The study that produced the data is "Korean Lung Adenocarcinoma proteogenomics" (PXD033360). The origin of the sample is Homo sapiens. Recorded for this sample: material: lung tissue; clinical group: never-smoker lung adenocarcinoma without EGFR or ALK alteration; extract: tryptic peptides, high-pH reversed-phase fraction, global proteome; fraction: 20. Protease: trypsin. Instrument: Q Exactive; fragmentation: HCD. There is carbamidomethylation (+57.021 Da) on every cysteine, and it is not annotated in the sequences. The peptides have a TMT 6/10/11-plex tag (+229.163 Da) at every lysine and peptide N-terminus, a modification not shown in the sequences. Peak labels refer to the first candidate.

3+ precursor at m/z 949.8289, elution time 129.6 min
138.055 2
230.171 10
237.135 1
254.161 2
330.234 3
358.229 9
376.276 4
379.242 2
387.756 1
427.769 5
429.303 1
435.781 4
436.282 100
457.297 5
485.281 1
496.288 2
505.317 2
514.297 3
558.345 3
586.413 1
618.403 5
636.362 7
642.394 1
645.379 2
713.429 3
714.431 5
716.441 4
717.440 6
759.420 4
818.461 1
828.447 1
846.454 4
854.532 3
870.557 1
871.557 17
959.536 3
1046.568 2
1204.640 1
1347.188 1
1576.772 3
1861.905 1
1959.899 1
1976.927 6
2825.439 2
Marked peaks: 230.171 = tag ion | 254.161 = internal PR | 330.234 = a1 | 358.229 = b1 | 376.276 = y1 | 379.242 = y4-NH3++ | 387.756 = y4++ | 427.769 = y5-NH3++ | 429.303 = a2 | 436.282 = y5++ | 457.297 = b2 | 485.281 = y6-NH3++ | 496.288 = internal PRLE | 505.317 = y2 | 558.345 = b3 | 618.403 = y3 | 636.362 = y9++ | 645.379 = b4 | 759.420 = b5 | 818.461 = a6 | 828.447 = b6-H2O | 846.454 = b6 | 854.532 = y5-NH3 | 871.557 = y5 | 959.536 = b7 | 1046.568 = b8 | 1204.640 = b10 | 1576.772 = b13 | 1861.905 = b16 | 1959.899 = b17-NH3 | 1976.927 = b17
Best hit: QVTSNSLSGTQEDGLDDPRLEK [99%]
PTMs: only the fixed ones; Chemical formula: C113[13C]8H201N31[15N]2O45; Explained intensity: 85%; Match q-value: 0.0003; Protein: Alpha-2-macroglobulin receptor-associated protein (LRPAP1, P30533); Residues: 132-153; Species: Homo sapiens; Order not fixed by the main ion series: G9-T10, Q11-D13, G14-D16